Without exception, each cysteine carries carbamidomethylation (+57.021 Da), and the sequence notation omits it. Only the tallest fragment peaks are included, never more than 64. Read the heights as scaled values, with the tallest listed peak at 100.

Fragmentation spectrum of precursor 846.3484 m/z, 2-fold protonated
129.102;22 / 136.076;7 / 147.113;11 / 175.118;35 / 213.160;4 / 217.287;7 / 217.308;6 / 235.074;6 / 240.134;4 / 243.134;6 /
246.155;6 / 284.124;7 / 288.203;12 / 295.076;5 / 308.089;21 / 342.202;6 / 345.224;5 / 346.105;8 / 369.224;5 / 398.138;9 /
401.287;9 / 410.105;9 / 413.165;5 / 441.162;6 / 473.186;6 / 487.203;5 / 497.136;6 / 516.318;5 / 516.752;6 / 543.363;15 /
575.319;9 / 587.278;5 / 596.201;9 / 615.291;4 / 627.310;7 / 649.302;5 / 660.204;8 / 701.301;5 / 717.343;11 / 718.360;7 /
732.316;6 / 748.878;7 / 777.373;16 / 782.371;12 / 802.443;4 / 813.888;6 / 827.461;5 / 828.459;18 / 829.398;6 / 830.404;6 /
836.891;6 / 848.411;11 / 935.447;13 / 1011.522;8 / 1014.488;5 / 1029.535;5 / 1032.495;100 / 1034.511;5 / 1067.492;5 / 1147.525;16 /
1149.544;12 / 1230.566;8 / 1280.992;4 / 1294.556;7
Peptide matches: {"YSM[Oxidation]M[Oxidation]DPSASDTEVAR": "99%"}
Modifications: oxidation on M3 and oxidation on M4 | Error: +0.5 ppm | Share of listed intensity explained: 48% | Cleavages seen: 10 of 14 | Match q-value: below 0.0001 | Protein's organism: Danio rerio | Order not shown by the fragments: Y1-M3, S9-D10, T11-E12
Peak assignments:
175.118,y1
246.155,y2
345.224,y3
575.319,y5
777.373,y7
848.411,y8
935.447,y9
1032.495,y10
516.752,y10++
1147.525,y11
1294.556,y12
398.138,b3
660.204,b5
830.404,y8-H2O
1014.488,y10-H2O
1230.566,y12-CH4SO
596.201,b5-CH4SO
235.074,internal SM[Oxidation]
295.076,internal M[Oxidation]M[Oxidation]
410.105,internal M[Oxidation]M[Oxidation]D
497.136,internal SM[Oxidation]M[Oxidation]D
136.076,imm(Y)

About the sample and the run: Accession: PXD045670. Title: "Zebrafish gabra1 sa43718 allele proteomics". Species: Danio rerio. TCA precipitation, PreOmics iST tryptic digestion, C18 nanoLC (180 min gradient), Q Exactive Plus DDA top10 positive mode, label-free spectral counts. Protease: trypsin.